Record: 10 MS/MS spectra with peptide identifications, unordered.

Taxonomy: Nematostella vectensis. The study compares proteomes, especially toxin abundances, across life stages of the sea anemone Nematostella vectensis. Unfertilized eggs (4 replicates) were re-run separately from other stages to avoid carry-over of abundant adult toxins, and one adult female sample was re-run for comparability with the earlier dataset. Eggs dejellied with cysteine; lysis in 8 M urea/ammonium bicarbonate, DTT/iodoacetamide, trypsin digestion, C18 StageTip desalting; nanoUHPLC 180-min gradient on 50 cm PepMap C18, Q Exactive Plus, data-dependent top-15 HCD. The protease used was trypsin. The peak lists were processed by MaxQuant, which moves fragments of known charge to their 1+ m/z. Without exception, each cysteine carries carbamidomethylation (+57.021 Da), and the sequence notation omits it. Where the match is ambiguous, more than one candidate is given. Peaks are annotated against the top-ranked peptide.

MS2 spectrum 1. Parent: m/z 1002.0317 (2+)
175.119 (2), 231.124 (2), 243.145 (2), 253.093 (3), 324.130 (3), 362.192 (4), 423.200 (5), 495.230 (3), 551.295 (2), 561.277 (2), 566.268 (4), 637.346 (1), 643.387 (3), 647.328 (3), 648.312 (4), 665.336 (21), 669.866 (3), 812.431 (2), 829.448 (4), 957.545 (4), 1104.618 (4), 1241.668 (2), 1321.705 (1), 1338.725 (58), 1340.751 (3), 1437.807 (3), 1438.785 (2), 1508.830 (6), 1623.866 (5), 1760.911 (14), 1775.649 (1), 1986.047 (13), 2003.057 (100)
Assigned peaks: y1+ (175.119), b2+ (243.145), int. HD (253.093), int. HDA (324.130), b3-H2O+ (362.192), int. HDAV (423.200), b4+ (495.230), b5+ (566.268), y6+ (643.387), b6-H2O+ (647.328), b6-NH3+ (648.312), b6+ (665.336), y12++ (669.866), y15++ (812.431), y8+ (829.448), y9+ (957.545), y10+ (1104.618), y11+ (1241.668), y12-NH3+ (1321.705), y12+ (1338.725), y13+ (1437.807), y14+ (1508.830), y15+ (1623.866), y16+ (1760.911), parent+ (2003.057)
Proposed sequence: NKHDAVPHFKGEVGQLAR (0.99)
Calculated mass: 2002.0497 Da | Explained intensity: 91% | Source protein: phosphoenolpyruvate carboxykinase (GTP) (NEMVEDRAFT_v1g166171, A7S417) | Neutral mass: 2002.049 Da

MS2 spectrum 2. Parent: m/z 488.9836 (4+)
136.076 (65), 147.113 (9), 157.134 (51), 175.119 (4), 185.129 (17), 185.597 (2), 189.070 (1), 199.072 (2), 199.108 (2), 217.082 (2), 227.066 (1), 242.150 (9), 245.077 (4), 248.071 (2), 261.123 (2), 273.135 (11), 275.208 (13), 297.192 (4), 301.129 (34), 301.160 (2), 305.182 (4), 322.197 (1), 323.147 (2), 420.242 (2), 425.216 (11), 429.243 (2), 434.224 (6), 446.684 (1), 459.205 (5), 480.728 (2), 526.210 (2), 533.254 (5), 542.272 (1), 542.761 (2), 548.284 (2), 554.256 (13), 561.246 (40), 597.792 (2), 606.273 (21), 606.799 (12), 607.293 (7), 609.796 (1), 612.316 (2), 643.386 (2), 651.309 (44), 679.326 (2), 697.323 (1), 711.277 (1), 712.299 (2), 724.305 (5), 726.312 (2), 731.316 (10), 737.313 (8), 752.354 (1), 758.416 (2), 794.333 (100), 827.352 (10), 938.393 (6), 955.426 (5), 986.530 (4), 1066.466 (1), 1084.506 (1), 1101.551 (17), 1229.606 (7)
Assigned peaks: imm(Y) (136.076), y1+ (147.113), a2+ (273.135), y2+ (275.208), b2+ (301.129), y5++ (322.197), y7-H2O++ (420.242), y7++ (429.243), a4+ (533.254), y9-H2O++ (542.272), y9-NH3++ (542.761), b4+ (561.246), y10-NH3++ (606.799), y5+ (643.386), b5+ (724.305), y6+ (758.416), y8+ (986.530), y9+ (1101.551), y10+ (1229.606)
Proposed sequence: HYPYYQDEVDRPDKK (0.99)
Calculated mass: 1951.9064 Da | Explained intensity: 38% | Source protein: Purple acid phosphatase (NEMVEDRAFT_v1g208279, A7S863) | Neutral mass: 1951.905 Da

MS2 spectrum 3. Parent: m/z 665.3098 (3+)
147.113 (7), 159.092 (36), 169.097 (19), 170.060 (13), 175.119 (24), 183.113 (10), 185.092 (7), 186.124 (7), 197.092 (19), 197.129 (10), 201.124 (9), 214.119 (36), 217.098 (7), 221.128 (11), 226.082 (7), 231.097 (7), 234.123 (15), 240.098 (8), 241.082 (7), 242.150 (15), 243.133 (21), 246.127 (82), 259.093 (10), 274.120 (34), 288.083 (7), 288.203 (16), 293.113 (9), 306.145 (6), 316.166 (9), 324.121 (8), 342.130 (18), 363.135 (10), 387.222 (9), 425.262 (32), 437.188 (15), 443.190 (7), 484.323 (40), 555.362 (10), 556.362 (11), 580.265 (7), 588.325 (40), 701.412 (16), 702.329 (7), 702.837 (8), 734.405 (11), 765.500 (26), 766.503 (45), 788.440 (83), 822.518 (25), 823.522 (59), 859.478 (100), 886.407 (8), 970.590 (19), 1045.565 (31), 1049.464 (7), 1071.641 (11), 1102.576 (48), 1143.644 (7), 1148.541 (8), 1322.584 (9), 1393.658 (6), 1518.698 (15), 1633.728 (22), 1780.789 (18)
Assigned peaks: imm(W) (159.092), y1+ (175.119), int. SL-H2O (183.113), a2+ (186.124), b2-NH3+ (197.092), int. SL (201.124), b2+ (214.119), int. DDG (288.083), y2+ (288.203), y3+ (425.262), y4+ (588.325), y5+ (701.412), y6+ (788.440), y7+ (859.478), y8+ (1045.565), y9+ (1102.576), y13+ (1518.698), y14+ (1633.728), y15+ (1780.789)
Proposed sequence: VNFDDGDEGWASLYHIR (0.90)
Calculated mass: 1992.8966 Da | Explained intensity: 45% | Neutral mass: 1992.908 Da

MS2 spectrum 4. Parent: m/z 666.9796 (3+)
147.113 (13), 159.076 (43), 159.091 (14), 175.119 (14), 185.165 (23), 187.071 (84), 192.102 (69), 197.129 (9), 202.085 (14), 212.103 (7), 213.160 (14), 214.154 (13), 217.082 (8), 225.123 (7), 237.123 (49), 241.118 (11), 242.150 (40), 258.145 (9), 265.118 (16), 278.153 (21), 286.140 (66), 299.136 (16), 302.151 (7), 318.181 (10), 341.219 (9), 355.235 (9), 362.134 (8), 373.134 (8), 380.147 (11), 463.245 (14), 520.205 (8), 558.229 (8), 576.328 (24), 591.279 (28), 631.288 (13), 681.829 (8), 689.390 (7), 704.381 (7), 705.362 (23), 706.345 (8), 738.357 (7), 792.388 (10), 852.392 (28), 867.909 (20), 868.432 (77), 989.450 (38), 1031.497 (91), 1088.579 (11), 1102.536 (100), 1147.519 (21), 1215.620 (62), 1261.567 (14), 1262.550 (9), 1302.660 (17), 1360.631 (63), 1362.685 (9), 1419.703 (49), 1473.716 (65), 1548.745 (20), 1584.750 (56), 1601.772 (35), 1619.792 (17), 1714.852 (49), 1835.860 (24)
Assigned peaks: y1+ (175.119), a2+ (237.123), b2+ (265.118), int. GFL (318.181), b3-H2O+ (362.134), int. DAEG (373.134), b3+ (380.147), y3+ (463.245), y4+ (576.328), y5+ (705.362), y14++ (867.909), y6+ (868.432), y7+ (1031.497), y8+ (1102.536), y9+ (1215.620), y10+ (1362.685), y11+ (1419.703), y12+ (1548.745), y13-H2O+ (1601.772), y13+ (1619.792), y15+ (1835.860)
Proposed sequence: YTDAEGFLAYYEICKR (0.99)
Calculated mass: 1997.9193 Da | Explained intensity: 41% | Neutral mass: 1997.917 Da

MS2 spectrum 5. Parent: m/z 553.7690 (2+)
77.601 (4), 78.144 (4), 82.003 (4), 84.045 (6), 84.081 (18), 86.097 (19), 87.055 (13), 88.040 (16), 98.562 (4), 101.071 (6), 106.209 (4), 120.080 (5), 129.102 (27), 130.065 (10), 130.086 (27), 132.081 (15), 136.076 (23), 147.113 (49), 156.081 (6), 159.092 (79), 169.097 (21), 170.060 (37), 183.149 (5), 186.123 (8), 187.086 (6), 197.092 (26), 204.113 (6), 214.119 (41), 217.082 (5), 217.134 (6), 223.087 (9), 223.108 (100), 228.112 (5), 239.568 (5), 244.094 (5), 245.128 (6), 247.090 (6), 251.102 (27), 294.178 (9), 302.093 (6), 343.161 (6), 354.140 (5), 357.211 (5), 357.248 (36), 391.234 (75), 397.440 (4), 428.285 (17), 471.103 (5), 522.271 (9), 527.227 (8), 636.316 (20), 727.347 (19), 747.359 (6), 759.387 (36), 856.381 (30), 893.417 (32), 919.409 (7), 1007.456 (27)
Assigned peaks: imm(E-H2O) (84.045), imm(K-NH3) (84.081), imm(N) (87.055), imm(Q) (101.071), imm(F) (120.080), y1-H2O+ (129.102), y1-NH3+ (130.086), y1+ (147.113), a2+ (186.123), b2-NH3+ (197.092), b2+ (214.119), y2+ (294.178), b3+ (343.161), y3+ (391.234), y4+ (522.271), y5+ (636.316), y6-NH3+ (747.359), y7+ (893.417), y8+ (1007.456)
Proposed sequence: VNEQNMPFK (0.99)
Calculated mass: 1105.5226 Da | Explained intensity: 40% | Source protein: Myophilin-like protein (NEMVEDRAFT_v1g203298, A7RWR1) | Neutral mass: 1105.523 Da

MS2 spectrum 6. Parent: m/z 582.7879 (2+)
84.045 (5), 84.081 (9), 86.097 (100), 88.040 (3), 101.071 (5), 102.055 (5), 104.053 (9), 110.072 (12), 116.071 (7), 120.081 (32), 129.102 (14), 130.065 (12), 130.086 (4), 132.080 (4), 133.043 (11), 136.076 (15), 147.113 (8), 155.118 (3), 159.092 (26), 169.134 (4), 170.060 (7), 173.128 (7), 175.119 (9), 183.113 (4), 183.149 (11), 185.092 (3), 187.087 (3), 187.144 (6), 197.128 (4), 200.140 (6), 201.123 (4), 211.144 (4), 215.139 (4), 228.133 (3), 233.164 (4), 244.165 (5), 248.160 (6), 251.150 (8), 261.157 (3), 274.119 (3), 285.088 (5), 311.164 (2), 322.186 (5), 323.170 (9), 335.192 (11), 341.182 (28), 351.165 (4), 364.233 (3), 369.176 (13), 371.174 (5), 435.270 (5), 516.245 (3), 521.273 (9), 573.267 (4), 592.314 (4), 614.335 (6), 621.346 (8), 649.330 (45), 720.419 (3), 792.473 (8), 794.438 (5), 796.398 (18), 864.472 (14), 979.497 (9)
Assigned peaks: a1+ (84.045), imm(K-NH3) (84.081), imm(L/I) (86.097), imm(Q) (101.071), imm(F) (120.081), y1-H2O+ (129.102), y1-NH3+ (130.086), y1+ (147.113), imm(W) (159.092), int. SL-CO (173.128), int. SL-H2O (183.113), int. SL (201.123), int. LF-CO (233.164), y2+ (248.160), int. LF (261.157), int. WS (274.119), y3+ (335.192), a4+ (341.182), b4-H2O+ (351.165), b4+ (369.176), b5+ (516.245), y4+ (521.273), b6+ (573.267), y5+ (592.314), y6+ (649.330), y7+ (796.398)
Proposed sequence: [Gln->pyro-Glu]-QGSLFGAWSTK (0.99)
Calculated mass: 1163.5611 Da | Explained intensity: 60% | Source protein: Uncharacterized protein (NEMVEDRAFT_v1g247592, A7SV43) | Neutral mass: 1163.561 Da

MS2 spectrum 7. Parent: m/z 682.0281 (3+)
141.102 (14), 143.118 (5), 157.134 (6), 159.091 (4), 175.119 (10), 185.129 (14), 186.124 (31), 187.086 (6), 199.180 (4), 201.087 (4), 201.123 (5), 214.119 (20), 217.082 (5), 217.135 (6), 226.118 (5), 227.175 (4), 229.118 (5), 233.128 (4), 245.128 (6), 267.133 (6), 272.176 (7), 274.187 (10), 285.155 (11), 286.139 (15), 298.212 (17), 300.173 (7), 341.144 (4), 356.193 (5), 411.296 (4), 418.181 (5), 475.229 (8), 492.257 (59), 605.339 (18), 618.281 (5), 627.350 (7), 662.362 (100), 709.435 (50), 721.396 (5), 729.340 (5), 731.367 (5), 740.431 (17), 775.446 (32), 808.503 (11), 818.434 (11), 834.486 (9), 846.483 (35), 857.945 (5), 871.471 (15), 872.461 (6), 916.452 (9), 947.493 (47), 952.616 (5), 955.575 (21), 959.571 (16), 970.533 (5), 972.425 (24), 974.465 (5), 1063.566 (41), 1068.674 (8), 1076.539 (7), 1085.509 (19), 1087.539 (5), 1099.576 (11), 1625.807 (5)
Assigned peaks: int. IA-CO (157.134), y1+ (175.119), int. IA (185.129), a2+ (186.124), int. II-CO (199.180), int. AE (201.087), b2+ (214.119), int. TD (217.082), int. II (227.175), b3+ (285.155), int. IIA (298.212), b4+ (356.193), int. IIAL (411.296), y4-NH3+ (475.229), y4+ (492.257), y5+ (605.339), y6+ (662.362), y7+ (775.446), y8+ (846.483), y9+ (959.571), b10+ (972.425), b11+ (1085.509)
Proposed sequence: NVAAEATDAEIIALGIPYGR (0.99)
Calculated mass: 2043.0637 Da | Explained intensity: 51% | Source protein: RRM domain-containing protein (NEMVEDRAFT_v1g96464, A7RXA3) | Neutral mass: 2043.062 Da

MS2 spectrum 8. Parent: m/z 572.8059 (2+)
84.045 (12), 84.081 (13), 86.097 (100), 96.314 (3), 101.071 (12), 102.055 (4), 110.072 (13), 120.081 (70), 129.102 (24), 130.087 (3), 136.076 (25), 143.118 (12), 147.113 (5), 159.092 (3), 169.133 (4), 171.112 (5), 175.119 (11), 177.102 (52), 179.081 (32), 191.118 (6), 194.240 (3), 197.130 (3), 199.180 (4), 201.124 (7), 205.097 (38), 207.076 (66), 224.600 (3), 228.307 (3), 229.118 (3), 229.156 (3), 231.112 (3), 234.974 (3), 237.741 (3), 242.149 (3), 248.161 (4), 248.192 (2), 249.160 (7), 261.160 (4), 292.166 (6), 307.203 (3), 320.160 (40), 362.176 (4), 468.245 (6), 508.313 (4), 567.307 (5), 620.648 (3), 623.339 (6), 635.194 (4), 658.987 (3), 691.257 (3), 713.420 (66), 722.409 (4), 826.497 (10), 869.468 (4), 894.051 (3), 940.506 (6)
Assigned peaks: imm(K-NH3) (84.081), imm(L/I) (86.097), imm(F) (120.081), y1-H2O+ (129.102), y1-NH3+ (130.087), y1+ (147.113), a2+ (177.102), b2+ (205.097), y2+ (248.161), y4+ (508.313), y5+ (623.339), y6+ (722.409), y7+ (869.468), y8+ (940.506)
Proposed sequence: GFAFVDFLTK (0.99)
Calculated mass: 1143.5964 Da | Explained intensity: 44% | Source protein: RRM domain-containing protein (NEMVEDRAFT_v1g86616, A7RLV0) | Neutral mass: 1143.597 Da

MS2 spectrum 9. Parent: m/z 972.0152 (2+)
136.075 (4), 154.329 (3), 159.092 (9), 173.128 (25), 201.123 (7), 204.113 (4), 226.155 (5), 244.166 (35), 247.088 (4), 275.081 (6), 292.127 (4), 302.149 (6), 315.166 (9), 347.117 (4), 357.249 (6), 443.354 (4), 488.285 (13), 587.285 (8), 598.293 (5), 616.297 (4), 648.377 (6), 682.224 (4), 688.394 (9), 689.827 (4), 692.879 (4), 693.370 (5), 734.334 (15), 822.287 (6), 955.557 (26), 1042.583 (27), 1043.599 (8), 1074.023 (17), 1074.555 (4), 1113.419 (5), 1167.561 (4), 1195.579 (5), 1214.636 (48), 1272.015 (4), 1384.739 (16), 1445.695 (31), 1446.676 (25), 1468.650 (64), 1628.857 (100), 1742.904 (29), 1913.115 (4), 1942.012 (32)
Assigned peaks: a2+ (173.128), b2+ (201.123), int. PFG (302.149), b3+ (315.166), int. PFGLGD (587.285), b6-H2O+ (598.293), y6+ (688.394), y14++ (692.879), y9+ (955.557), y10+ (1042.583), y12+ (1214.636), y14+ (1384.739), y16+ (1628.857), y17+ (1742.904)
Proposed sequence: SINPFGLGDSPGLGKENLK (0.90)
Calculated mass: 1942.0160 Da | Explained intensity: 48% | Source protein: Zinc finger ZPR1-type domain-containing protein (NEMVEDRAFT_v1g186301, A7S6J5) | Neutral mass: 1942.016 Da

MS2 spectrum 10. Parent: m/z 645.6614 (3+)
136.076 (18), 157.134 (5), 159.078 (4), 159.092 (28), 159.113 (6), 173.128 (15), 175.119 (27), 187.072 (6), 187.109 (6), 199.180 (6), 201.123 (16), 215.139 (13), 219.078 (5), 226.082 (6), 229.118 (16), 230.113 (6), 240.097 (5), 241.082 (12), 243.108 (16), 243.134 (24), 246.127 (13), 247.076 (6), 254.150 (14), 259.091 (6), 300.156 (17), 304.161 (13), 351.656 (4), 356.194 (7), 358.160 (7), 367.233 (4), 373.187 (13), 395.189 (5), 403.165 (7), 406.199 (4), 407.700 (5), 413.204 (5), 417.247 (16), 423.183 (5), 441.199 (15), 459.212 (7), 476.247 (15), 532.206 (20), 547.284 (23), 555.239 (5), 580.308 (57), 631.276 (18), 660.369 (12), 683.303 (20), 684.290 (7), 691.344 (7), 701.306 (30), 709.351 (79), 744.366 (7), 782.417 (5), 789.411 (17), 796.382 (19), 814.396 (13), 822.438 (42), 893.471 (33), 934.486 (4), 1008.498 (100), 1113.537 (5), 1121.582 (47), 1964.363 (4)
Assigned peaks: imm(Y) (136.076), int. DA-CO (159.078), int. SI-CO (173.128), y1+ (175.119), int. DA (187.072), int. SI (201.123), int. LE-CO (215.139), int. ID (229.118), b2-H2O+ (241.082), int. NQ (243.108), int. LE (243.134), b2+ (259.091), int. IDA (300.156), y2+ (304.161), int. INQ (356.194), int. LEY (406.199), y3+ (417.247), b4-H2O+ (441.199), b4+ (459.212), b5-H2O+ (555.239), y4+ (580.308), b6-H2O+ (683.303), b6-NH3+ (684.290), y5-H2O+ (691.344), b6+ (701.306), y5+ (709.351), b7-H2O+ (796.382), b7+ (814.396), y6+ (822.438), y7+ (893.471), y8+ (1008.498), b10+ (1113.537), y9+ (1121.582)
Proposed sequence: EESINQIIDALEYLER (0.99)
Calculated mass: 1933.9633 Da | Explained intensity: 71% | Source protein: WASH1 WAHD domain-containing protein (NEMVEDRAFT_v1g242858, A7S4U2) | Neutral mass: 1933.962 Da